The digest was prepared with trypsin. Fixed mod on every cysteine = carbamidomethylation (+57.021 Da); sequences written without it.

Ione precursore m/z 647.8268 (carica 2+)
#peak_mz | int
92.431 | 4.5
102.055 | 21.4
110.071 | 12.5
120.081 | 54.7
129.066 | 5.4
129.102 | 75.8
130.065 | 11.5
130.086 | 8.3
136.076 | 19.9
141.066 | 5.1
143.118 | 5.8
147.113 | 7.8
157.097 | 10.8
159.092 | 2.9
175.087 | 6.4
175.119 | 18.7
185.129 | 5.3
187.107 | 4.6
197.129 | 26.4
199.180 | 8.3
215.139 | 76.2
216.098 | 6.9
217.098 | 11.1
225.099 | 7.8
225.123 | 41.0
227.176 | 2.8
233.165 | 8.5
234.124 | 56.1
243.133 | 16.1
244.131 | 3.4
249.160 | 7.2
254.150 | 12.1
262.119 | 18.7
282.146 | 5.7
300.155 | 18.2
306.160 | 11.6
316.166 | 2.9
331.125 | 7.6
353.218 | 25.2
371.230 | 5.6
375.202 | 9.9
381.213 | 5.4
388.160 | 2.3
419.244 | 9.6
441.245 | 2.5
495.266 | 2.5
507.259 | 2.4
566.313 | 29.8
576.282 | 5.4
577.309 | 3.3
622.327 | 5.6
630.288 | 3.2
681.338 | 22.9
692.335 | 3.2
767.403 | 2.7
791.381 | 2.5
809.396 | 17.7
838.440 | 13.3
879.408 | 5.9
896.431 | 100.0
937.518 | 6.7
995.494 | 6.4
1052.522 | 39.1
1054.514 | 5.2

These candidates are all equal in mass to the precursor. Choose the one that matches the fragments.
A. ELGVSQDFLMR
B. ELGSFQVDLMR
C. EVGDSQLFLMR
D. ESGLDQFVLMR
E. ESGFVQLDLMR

Candidate A: ELGVSQDFLMR. Match counts for b and y ions: 11 for A, 7 for B, 4 for C, 3 for D and 3 for E.

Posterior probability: 99%
Peak labels: 102.055 [a1]; 120.081 [imm F]; 129.102 [internal GV-28]; 157.097 [internal GV]; 175.119 [y1]; 187.107 [internal VS]; 215.139 [a2]; 216.098 [internal SQ]; 225.123 [b2-18]; 243.133 [b2]; 244.131 [internal GVS]; 282.146 [b3-18]; 300.155 [b3]; 306.160 [y2]; 331.125 [internal SQD]; 381.213 [b4-18]; 419.244 [y3]; 566.313 [y4]; 681.338 [y5]; 791.381 [y6-18]; 809.396 [y6]; 879.408 [y7-17]; 896.431 [y7]; 995.494 [y8]; 1052.522 [y9]